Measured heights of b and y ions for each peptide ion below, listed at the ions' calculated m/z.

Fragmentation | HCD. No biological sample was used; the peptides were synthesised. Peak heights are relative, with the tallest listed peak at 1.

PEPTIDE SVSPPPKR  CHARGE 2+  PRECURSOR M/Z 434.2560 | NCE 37
175.119:0.398 y1 / 187.108:0.403 b2 /
249.163:0.273 y4++ / 274.140:0.061 b3 /
297.690:0.354 y5++ / 341.206:0.117 y6++ /
400.267:0.232 y3 / 497.319:1.000 y4 /
594.372:0.568 y5 / 681.404:0.718 y6

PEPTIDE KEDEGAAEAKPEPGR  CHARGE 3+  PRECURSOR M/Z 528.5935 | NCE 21
258.145:0.028 b2 / 278.148:0.202 y5++ /
329.193:0.173 y3 / 342.195:0.066 y6++ /
373.172:0.057 b3 / 377.714:0.462 y7++ /
415.680:0.014 b8++ / 442.235:0.019 y8++ /
451.199:0.018 b9++ / 458.236:0.015 y4 /
477.754:0.026 y9++ / 502.214:0.039 b4 /
513.272:0.019 y10++ / 515.246:0.151 b10++ /
541.783:0.105 y11++ / 555.289:1.000 y5 /
563.772:0.016 b11++ / 606.304:0.142 y12++ /
628.294:0.194 b12++ / 630.273:0.032 b6 /
663.818:0.289 y13++ / 683.383:0.033 y6 /
701.310:0.035 b7 / 728.339:0.812 y14++ /
754.421:0.017 y7 / 830.353:0.266 b8 /
901.390:0.314 b9

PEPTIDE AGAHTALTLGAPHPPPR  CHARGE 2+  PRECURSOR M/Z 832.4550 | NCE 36
337.162:0.227 b4 / 369.224:0.282 y3 /
438.210:0.206 b5 / 466.277:1.000 y4 /
509.247:0.356 b6 / 700.389:0.271 y6 /
828.448:0.572 y8 / 941.532:0.253 y9 /
1042.579:0.581 y10 / 1155.663:0.462 y11 /
1226.700:0.485 y12 / 1327.748:0.407 y13